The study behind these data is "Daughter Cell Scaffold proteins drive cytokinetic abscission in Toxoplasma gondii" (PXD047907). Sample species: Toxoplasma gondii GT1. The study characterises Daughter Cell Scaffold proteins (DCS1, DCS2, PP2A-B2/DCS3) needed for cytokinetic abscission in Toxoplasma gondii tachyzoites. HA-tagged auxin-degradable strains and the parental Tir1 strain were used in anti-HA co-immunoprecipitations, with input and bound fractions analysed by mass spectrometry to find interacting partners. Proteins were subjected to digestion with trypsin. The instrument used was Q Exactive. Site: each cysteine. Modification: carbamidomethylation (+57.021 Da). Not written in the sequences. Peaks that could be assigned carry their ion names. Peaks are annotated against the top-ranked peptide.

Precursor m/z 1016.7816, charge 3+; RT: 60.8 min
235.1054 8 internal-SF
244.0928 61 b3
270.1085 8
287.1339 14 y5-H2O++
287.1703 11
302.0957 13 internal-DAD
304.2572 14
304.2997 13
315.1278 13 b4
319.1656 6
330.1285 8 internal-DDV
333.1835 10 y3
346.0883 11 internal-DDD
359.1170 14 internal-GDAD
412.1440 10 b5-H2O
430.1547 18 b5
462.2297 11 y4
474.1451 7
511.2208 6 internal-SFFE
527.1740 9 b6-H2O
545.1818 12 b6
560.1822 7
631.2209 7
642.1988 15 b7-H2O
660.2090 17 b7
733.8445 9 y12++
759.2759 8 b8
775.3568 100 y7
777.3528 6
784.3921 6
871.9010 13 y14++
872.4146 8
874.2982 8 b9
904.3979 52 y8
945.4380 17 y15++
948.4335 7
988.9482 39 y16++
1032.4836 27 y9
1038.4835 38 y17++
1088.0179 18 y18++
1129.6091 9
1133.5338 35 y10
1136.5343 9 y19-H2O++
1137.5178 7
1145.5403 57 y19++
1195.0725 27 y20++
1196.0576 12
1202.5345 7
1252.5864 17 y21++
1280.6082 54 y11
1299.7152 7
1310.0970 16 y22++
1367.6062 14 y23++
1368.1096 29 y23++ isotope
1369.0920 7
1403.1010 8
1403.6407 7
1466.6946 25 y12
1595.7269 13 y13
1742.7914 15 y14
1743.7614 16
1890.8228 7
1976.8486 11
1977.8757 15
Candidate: AGDADDDVDVVSFFEWFTKEPSEEASR
Confidence: 0.99
Runners-up: none
PTMs: none
Monoisotopic mass: 3047.3309 Da
Bond coverage: 20 of 26
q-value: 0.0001
From protein: Putative nucleosome assembly protein (NAP) (TGGT1_288630, A0A125YGQ6)
Position in protein: 194-220
Species: Toxoplasma gondii
Precursor neutral mass: 3047.323 Da